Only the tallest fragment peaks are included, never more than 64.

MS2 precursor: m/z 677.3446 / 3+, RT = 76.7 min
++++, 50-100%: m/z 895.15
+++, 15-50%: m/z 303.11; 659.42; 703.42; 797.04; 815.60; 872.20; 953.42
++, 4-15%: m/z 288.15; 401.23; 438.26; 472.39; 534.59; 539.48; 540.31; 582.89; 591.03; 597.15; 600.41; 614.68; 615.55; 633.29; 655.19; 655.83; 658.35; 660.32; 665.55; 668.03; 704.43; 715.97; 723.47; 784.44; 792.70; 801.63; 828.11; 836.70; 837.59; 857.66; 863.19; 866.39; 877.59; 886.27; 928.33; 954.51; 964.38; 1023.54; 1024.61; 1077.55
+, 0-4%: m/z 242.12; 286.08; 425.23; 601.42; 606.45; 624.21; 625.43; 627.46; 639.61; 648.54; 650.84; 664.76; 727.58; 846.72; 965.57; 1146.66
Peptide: AGIPVPSLSAAISYYDSYR
Confidence: 99%
Modifications: none | Monoisotopic mass: 2029.0157 Da | Precursor error: -1.8 ppm | Matched intensity: 40% | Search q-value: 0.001 | Observed mass: 2029.012 Da | Stretches of unproven order: A1-I3, P4-V5, P6-L8, S9-I12, S17-R19
Fragment annotation: y3 +SYR = 425.23 | y4 +D = 540.31 | y5 +Y = 703.42 | y6 +Y = 866.39 | y7 +S = 953.42 | y11²⁺ = 648.54 | y14²⁺ +PSL = 797.04 | y16²⁺ +PV = 895.15 | b3 +AGI = 242.12 | b5 +PV = 438.26 | b12²⁺ = 539.48 | b13²⁺ +S = 582.89 | b13-H2O = 1146.66 | y5 13C = 704.43 | y7 13C = 954.51

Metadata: enzyme=trypsin. Acquisition: CID on LTQ Orbitrap Velos. Low-resolution MS/MS; allow 0.5 m/z on fragment masses.